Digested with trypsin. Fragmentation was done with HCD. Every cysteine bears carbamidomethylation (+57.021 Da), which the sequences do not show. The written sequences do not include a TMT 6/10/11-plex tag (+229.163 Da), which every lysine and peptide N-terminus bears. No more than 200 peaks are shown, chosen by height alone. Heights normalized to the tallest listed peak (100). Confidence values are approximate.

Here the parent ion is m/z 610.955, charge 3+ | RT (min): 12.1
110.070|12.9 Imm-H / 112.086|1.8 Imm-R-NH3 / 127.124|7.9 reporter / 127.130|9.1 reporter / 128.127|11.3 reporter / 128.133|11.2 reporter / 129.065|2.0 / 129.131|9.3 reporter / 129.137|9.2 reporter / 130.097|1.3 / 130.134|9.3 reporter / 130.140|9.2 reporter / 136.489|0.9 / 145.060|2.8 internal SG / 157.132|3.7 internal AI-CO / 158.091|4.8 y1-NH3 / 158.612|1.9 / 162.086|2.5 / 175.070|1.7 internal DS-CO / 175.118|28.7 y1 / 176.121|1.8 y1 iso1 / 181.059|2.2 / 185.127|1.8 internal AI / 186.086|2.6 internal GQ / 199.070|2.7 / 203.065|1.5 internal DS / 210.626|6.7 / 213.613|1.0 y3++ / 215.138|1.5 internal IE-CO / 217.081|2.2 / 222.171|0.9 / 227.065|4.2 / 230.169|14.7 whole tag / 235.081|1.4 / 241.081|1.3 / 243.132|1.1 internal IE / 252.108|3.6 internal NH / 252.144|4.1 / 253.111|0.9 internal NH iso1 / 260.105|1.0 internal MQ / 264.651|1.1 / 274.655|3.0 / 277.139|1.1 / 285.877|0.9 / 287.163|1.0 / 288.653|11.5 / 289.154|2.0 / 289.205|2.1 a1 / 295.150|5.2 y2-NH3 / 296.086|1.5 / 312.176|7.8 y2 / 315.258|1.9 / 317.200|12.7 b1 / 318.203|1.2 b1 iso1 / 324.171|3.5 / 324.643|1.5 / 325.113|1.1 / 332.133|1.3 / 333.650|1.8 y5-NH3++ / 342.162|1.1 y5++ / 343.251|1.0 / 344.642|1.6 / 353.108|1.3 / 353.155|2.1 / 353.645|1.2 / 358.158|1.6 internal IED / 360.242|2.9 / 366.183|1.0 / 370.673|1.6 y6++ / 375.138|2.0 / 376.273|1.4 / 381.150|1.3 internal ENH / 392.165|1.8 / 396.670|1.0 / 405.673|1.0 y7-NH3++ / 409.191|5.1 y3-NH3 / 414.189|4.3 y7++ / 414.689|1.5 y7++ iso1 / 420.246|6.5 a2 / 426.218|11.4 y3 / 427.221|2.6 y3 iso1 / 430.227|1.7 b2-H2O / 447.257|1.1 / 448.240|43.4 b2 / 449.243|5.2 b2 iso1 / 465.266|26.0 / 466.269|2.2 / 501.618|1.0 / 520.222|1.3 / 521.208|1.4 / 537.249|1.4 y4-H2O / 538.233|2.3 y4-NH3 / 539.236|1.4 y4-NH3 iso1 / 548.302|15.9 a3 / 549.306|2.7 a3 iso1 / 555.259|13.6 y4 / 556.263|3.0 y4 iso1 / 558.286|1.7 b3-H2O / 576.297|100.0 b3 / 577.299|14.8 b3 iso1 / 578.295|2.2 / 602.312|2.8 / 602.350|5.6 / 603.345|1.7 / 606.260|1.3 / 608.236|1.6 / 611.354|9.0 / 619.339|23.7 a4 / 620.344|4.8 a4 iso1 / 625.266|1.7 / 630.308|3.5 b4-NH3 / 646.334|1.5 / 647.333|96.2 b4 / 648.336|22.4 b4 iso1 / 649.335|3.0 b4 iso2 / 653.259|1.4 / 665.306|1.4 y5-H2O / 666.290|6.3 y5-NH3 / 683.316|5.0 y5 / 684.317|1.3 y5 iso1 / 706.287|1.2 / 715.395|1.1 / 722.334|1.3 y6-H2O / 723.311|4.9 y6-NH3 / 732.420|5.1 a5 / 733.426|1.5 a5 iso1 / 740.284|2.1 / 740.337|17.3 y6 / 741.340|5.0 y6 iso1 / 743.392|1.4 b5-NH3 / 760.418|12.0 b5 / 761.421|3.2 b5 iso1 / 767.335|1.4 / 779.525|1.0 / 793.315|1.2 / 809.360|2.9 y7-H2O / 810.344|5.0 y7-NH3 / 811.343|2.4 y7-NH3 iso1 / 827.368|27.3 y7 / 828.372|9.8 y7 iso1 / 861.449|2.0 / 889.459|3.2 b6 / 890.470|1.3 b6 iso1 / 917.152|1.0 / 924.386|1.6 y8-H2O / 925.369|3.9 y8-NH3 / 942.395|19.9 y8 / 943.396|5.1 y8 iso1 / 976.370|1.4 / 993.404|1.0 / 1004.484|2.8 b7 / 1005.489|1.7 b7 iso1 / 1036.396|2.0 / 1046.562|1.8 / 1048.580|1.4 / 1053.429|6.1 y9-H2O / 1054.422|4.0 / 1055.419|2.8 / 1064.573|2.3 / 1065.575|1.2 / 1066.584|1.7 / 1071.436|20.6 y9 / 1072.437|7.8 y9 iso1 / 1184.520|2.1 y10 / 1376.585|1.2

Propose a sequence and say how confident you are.
SMQAIEDSGQENHR (almost certain, 99%)

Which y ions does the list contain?
y1, y2, y3, y4, y5, y6, y7, y8, y9 and y10.